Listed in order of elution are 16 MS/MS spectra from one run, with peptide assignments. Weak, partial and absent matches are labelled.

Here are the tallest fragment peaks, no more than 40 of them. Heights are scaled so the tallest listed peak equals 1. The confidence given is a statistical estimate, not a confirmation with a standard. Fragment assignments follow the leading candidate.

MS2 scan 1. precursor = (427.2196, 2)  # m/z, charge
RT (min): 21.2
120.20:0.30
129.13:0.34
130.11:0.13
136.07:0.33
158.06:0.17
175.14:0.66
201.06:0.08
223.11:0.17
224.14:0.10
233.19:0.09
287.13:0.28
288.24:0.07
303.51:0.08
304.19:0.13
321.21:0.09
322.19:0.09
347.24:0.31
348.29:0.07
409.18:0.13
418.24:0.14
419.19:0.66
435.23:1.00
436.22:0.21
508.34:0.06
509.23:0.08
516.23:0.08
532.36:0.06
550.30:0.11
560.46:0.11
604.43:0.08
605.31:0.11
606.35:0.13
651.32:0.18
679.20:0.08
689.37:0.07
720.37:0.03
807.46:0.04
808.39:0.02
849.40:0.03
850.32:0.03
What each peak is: none made
Top hit: none found

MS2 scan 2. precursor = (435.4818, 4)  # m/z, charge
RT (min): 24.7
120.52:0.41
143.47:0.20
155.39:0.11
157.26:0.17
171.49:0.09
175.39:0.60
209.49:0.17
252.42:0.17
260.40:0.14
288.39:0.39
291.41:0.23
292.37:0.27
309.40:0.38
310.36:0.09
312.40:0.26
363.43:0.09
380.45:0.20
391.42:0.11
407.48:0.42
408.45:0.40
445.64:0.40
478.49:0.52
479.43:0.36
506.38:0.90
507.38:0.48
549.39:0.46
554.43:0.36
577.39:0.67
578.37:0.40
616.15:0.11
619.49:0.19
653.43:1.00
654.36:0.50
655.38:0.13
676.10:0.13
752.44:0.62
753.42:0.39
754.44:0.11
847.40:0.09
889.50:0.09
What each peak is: none made
Top hit: no confident match

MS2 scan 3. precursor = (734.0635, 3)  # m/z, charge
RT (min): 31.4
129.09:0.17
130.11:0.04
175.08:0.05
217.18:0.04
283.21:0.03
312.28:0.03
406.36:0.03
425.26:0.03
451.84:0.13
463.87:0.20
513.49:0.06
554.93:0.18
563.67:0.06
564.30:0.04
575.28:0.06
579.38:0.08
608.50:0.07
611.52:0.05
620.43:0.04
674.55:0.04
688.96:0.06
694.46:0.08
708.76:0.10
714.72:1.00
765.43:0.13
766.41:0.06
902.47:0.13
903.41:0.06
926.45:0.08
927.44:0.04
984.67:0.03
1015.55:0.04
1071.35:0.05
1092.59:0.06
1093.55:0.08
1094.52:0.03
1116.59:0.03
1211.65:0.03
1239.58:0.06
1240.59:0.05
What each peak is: none made
Top hit: unknown

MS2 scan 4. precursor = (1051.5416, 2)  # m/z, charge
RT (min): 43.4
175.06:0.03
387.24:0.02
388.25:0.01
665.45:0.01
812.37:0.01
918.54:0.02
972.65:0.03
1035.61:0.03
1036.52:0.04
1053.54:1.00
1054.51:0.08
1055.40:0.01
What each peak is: none made
Top hit: no reliable match

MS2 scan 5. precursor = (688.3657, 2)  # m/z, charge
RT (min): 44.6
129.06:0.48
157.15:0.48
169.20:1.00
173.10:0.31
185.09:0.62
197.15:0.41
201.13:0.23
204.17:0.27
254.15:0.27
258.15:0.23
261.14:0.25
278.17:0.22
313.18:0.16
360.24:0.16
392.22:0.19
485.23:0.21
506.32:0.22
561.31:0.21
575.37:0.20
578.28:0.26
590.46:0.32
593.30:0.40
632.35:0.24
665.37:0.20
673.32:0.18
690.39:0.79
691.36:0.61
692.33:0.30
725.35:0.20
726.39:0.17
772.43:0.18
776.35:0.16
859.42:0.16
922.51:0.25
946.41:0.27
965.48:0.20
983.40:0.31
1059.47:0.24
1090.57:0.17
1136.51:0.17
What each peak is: none made
Top hit: no confident match

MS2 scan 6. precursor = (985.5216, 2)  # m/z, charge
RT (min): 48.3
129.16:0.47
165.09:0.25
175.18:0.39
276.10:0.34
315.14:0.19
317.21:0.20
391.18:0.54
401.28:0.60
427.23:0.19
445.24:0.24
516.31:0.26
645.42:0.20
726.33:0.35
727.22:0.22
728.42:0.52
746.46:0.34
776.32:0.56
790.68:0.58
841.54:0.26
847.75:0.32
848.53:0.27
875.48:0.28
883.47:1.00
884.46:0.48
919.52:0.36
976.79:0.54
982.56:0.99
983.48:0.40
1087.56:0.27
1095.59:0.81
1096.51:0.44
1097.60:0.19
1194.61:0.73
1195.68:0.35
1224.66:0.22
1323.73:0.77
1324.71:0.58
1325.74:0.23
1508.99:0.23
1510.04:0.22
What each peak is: 175.18 is y1, 276.10 is b2, 391.18 is b3, 401.28 is y3, 445.24 is b4-17, 516.31 is y4, 645.42 is y5, 726.33 is y12^2, 746.46 is y6, 776.32 is b7, 790.68 is y14^2, 875.48 is b8, 883.47 is y7, 884.46 is y7 M+1, 976.79 is prec-18^2, 982.56 is y8, 983.48 is y8 M+1, 1087.56 is b10, 1095.59 is y9, 1096.51 is y9 M+1, 1194.61 is y10, 1195.68 is y10 M+1, 1224.66 is b11, 1323.73 is y11, 1324.71 is y11 M+1, 1508.99 is y13, 1510.04 is y13 M+1
Top hit: FQDAGKEVIVHTEDIIR, probability 99%
Elemental formula: C87H140N24O28 | Theoretical neutral mass: 1969.0269 Da | Share of listed intensity explained: 78% | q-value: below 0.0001

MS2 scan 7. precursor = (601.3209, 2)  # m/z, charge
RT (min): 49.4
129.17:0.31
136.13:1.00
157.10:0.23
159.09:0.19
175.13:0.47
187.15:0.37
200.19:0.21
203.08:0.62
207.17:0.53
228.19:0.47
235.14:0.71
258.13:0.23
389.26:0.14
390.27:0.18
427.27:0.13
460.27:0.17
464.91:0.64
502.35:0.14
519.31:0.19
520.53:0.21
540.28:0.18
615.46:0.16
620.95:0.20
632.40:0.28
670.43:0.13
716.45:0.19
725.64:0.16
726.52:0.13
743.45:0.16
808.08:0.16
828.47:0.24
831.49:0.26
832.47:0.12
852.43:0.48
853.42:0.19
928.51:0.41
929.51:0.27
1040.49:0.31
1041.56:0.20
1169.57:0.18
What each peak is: 129.17 is y1-18, 175.13 is a2, 203.08 is b2, 258.13 is y2-18, 389.26 is y3, 464.91 is y8^2, 502.35 is y4, 615.46 is y5, 716.45 is y6, 831.49 is y7, 832.47 is y7 M+1, 928.51 is y8, 929.51 is y8 M+1
Top hit: SDAPDTLLLEK, probability 99%
Elemental formula: C52H88N12O20 | Theoretical neutral mass: 1200.6238 Da | Share of listed intensity explained: 34% | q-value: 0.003

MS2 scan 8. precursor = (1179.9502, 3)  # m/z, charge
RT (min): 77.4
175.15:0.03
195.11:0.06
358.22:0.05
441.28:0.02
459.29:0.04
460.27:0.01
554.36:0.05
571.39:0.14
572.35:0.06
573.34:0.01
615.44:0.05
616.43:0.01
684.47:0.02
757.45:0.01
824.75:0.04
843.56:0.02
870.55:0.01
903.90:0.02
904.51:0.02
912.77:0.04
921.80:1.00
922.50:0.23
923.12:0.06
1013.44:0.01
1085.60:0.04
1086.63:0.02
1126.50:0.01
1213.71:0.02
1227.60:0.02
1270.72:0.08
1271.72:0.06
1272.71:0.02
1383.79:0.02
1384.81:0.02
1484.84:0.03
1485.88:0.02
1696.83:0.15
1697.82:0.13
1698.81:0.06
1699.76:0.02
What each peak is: none made
Top hit: not identified

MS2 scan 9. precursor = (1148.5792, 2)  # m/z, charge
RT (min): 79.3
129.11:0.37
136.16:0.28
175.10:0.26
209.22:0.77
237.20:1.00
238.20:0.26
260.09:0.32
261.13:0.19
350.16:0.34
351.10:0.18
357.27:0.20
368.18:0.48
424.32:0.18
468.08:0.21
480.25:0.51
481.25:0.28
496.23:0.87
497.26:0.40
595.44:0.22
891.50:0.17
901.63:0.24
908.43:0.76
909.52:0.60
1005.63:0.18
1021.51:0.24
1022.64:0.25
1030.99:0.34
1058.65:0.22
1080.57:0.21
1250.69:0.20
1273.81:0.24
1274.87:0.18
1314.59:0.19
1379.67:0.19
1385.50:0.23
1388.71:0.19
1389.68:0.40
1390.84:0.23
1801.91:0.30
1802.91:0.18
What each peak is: 129.11 is y1-18, 136.16 is imm. Y, 209.22 is a2, 237.20 is b2, 260.09 is y2, 350.16 is b3-18, 368.18 is b3, 468.08 is a4, 480.25 is y4, 496.23 is b4, 497.26 is b4 M+1, 595.44 is y5, 891.50 is a7 or y8-17, 908.43 is y8, 1021.51 is y9, 1030.99 is y17^2, 1388.71 is b11
Top hit: HVMQPYYKDILPCLDGYLK, probability 90%

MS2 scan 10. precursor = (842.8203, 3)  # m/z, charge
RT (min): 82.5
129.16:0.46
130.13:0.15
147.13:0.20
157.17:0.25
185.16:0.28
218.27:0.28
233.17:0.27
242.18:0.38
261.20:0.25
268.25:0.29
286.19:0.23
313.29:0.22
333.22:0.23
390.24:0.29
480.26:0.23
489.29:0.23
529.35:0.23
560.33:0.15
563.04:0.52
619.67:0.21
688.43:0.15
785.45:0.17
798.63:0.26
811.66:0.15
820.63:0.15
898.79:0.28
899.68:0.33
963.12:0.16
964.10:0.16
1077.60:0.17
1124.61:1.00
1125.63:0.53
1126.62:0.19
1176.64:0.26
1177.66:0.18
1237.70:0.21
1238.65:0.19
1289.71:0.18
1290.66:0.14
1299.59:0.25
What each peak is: 129.16 is y1-18, 147.13 is y1, 233.17 is a2, 261.20 is b2, 286.19 is y2-17, 390.24 is b3, 489.29 is b4, 529.35 is y4, 563.04 is y9^2, 619.67 is y10^2, 785.45 is y6, 963.12 is y16^2, 1077.60 is b9, 1124.61 is y9, 1125.63 is y9 M+1, 1176.64 is b10, 1177.66 is b10 M+1, 1237.70 is y10, 1238.65 is y10 M+1, 1289.71 is b11, 1290.66 is b11 M+1
Top hit: FLEVIKPFCVILPEIQKPERK, probability 90%

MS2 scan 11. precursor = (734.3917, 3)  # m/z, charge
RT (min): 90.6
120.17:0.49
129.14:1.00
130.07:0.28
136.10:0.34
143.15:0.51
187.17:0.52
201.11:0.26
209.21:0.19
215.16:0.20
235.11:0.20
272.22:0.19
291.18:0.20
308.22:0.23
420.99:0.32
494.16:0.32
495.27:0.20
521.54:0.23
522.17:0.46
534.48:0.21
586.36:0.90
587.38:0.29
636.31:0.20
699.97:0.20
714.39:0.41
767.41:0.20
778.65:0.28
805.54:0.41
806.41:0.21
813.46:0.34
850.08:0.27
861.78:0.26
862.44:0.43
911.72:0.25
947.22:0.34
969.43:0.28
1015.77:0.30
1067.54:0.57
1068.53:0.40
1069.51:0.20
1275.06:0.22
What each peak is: none made
Top hit: no confident match

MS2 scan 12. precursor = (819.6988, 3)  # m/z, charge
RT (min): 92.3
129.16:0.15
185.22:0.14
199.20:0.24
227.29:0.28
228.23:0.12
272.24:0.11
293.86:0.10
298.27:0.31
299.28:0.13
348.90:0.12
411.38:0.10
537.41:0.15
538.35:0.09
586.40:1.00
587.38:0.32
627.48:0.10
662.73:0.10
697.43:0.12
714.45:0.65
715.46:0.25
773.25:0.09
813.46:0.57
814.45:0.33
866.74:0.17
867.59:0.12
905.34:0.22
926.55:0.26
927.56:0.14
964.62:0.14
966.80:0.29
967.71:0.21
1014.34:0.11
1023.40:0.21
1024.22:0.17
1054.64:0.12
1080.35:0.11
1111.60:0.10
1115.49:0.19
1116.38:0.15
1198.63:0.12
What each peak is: none made
Top hit: no peptide assigned

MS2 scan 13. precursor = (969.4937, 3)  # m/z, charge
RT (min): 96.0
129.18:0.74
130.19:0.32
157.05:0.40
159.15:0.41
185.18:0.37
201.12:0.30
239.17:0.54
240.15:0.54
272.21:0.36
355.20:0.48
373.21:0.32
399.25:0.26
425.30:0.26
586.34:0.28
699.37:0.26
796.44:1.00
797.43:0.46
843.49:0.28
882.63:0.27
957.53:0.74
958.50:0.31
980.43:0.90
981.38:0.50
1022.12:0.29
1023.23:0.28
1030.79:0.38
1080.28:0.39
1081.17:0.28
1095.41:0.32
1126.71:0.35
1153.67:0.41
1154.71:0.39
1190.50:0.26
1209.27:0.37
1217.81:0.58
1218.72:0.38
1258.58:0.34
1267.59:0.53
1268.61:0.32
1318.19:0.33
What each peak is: none made
Top hit: unassigned

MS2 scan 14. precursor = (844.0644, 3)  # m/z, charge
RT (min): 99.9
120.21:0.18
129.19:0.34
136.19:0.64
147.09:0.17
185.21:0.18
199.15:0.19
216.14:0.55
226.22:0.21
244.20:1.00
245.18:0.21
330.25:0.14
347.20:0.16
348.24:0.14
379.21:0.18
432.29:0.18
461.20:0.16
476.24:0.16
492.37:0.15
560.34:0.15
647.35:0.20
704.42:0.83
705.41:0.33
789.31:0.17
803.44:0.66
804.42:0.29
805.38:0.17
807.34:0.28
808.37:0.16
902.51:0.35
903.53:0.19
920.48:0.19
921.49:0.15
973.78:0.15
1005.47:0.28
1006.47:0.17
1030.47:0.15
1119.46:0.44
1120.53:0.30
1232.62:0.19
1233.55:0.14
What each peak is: 129.19 is y1-18, 136.19 is imm. Y, 147.09 is y1, 199.15 is b2-17, 216.14 is b2, 226.22 is y2-18, 244.20 is y2, 347.20 is b3, 432.29 is y4, 476.24 is b4, 560.34 is y5, 647.35 is y6, 704.42 is y7, 705.41 is y7 M+1, 789.31 is b7-18, 803.44 is y8, 804.42 is y8 M+1, 807.34 is b7, 808.37 is b7 M+1, 902.51 is y9, 903.53 is y9 M+1, 920.48 is b8, 921.49 is b8 M+1, 1005.47 is y10, 1006.47 is y10 M+1, 1119.46 is y11, 1120.53 is y11 M+1, 1232.62 is y12, 1233.55 is y12 M+1
Top hit: SQMESMLISGYALNCVVGSQGMPK, probability 90%

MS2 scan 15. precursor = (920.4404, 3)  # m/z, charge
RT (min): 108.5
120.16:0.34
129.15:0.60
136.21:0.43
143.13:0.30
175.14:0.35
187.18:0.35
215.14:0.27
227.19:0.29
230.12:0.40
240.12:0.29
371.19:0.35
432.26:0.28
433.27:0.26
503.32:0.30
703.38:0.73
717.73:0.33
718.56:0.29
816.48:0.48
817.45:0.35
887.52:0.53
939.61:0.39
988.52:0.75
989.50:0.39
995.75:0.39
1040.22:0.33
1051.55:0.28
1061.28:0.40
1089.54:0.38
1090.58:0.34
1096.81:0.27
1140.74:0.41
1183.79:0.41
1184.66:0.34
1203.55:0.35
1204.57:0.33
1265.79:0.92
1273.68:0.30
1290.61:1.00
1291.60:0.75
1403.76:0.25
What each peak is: none made
Top hit: unassigned

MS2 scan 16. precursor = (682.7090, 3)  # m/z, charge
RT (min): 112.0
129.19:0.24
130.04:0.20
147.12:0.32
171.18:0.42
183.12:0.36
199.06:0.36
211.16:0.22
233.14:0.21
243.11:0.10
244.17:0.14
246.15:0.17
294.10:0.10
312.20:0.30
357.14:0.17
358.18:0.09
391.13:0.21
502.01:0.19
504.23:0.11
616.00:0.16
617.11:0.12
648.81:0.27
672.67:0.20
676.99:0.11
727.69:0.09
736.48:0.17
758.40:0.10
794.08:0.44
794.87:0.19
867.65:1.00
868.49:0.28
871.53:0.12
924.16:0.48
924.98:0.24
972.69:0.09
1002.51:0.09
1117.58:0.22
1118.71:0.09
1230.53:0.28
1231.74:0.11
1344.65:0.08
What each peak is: none made
Top hit: none found

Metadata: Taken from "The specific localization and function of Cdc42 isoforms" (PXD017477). Species of origin: Homo sapiens. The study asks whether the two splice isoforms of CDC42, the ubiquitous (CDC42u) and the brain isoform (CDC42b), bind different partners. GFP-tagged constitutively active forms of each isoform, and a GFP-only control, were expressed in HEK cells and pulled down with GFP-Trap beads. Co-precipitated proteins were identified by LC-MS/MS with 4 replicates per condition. Recorded for this sample: strain: HEK; material: cell lysate; extract: GFP-Trap immunoprecipitation, on-bead trypsin/LysC digest; time: 2 days after transfection. The protein sample was treated with trypsin for digestion. Precursors were fragmented using HCD; instrument: Orbitrap Fusion. Fragment masses are of low resolution, good to about 0.5 m/z.